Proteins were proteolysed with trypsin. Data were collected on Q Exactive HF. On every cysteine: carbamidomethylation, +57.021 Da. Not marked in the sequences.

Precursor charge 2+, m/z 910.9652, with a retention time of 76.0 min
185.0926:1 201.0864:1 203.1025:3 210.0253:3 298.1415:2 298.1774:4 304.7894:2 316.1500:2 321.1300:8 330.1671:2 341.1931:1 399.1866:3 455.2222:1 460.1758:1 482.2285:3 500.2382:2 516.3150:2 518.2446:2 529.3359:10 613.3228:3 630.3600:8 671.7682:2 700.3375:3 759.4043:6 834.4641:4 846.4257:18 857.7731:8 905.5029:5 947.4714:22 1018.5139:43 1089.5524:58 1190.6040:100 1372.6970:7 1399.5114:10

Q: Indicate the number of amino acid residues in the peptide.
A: Residue count: 17.

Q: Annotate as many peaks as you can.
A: y(4) 516.3150 | y(5) 630.3600 | y(6) 759.4043 | y(7) 846.4257 | y(8) 947.4714 | y(9) 1018.5139 | y(10) 1089.5524 | y(11) 1190.6040 | b(2) 203.1025 | b(5) 518.2446 | y(13)-H2O 1372.6970 | b(2)-H2O 185.0926 | b(3)-H2O 298.1774 | b(5)-H2O 500.2382 | b(6)-H2O 613.3228 | internal LDS-H2O 298.1415 | internal LDS 316.1500 | internal TLD 330.1671

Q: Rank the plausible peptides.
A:
  TTLDSLTAATSENQQLK (99%)

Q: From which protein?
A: Uncharacterized protein (CHLRE_03g196900v5, A8IWT7), residues 177 to 193.